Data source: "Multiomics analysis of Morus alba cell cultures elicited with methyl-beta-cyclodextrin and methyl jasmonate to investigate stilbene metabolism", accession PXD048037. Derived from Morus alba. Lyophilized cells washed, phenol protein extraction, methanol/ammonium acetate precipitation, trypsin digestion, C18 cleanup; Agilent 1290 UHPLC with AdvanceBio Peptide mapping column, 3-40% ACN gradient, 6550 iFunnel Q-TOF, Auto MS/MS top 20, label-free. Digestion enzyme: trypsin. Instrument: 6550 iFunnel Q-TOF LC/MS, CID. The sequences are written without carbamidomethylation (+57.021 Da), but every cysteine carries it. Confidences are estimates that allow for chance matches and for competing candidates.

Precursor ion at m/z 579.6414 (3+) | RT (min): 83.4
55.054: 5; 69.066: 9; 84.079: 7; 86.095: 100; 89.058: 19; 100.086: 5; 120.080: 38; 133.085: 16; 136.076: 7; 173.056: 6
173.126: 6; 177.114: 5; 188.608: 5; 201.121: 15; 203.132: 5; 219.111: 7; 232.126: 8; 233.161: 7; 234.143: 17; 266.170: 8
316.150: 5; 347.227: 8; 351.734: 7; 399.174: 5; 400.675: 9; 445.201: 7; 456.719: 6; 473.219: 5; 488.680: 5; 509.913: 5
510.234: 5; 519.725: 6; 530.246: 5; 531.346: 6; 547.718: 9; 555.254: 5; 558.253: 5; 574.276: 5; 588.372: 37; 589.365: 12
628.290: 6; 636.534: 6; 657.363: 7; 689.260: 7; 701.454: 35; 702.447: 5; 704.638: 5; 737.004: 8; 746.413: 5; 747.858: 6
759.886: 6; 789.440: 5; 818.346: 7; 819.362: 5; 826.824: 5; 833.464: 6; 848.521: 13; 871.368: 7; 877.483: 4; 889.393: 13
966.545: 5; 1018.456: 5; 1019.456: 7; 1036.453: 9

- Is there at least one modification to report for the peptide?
  No.

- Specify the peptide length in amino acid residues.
  Number of residues: 18.

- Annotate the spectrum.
  imm. L/I 86.095, imm. F 120.080, int(GD) 173.056, a2 173.126, b2 201.121, int(AF) 219.111, y2 234.143, b3 316.150, y3 347.227, y5 531.346, y6 588.372, b7-H2O 628.290, y7 701.454, y16-H2O^2 759.886, b9 818.346, y8 848.521, b10-H2O 871.368, b10 889.393, b11-H2O 1018.456, b11 1036.453

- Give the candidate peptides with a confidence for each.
  TVDTTGAGDAFIGALLSK - 0.99

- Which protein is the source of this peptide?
  fructokinase (L484_003616, W9RP12, Morus notabilis), residues 261 to 278.

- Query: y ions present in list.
  y2, y3, y5, y6, y7 and y8.

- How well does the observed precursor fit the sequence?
  Calculated m/z 579.6404 implies an error of +1.8 ppm.